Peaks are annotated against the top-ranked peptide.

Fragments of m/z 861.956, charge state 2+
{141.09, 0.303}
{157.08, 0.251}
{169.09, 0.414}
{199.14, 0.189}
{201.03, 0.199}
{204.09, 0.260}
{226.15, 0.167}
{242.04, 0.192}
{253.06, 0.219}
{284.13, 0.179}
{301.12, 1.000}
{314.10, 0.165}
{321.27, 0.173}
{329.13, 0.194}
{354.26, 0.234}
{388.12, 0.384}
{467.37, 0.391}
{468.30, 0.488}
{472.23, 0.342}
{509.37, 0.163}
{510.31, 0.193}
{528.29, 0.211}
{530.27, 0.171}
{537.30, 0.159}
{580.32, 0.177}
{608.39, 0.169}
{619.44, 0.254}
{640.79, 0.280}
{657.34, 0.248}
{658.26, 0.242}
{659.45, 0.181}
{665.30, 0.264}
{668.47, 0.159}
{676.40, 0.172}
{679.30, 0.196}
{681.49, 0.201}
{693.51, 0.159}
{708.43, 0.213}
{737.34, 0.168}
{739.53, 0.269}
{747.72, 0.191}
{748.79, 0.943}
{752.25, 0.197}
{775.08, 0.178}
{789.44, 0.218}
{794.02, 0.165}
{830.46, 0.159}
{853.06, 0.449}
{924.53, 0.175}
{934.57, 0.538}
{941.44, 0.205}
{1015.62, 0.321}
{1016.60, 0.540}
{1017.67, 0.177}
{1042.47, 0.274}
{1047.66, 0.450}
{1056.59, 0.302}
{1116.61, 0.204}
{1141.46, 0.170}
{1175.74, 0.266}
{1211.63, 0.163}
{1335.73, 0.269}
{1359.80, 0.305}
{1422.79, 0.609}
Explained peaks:
- y2+, 204.09
- y3+, 301.12
- y4+, 388.12
- y7+, 789.44
- b4+, 468.30
- b6+, 693.51
- b8+, 934.57
- b9+, 1047.66
- b10+, 1175.74
- b11+, 1335.73
- b11++, 668.47
- b12+, 1422.79
- y3-NH3+, 284.13
- y5-H2O+, 530.27
- b6-NH3+, 676.40
- a5+, 537.30
- precursor-H2O++, 853.06
Best match: K(+8)LFAPQQILQC(cam)SPAN
Confidence: very strong, 99%
Runners-up: none in contention
PTMs: a heavy SILAC label on K1 and carbamidomethylation on C11
Elemental formula: C70[13C]6H123N19[15N]2O22S
Calculated monoisotopic mass: 1721.9014 Da
Intensity explained: 34%
Bond coverage: 8 of 14
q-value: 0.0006
Protein: Thymidine kinase, cytosolic (TK1, P04183)
Residues: 220-234
Taxon: Homo sapiens
Neutral mass: 1721.897 Da
Order not fixed by the main ion series: K1-A4, P5-Q6, Q7-I8, A14-N15

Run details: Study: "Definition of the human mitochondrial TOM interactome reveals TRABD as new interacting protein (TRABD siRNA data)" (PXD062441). Sample organism: Homo sapiens. Experimental condition: strain: HEK293 Flp-In T-REx; material: whole cell lysate; medium: SILAC DMEM high glucose with 10% dialyzed FBS; time: 72 h after siRNA transfection; silac mix: TRABD siRNA versus non-targeting siRNA. The digest was prepared with trypsin. Fragment spectra were generated by HCD and measured on Orbitrap Ascend. Fragments were measured at unit resolution, so match them within 0.5 m/z.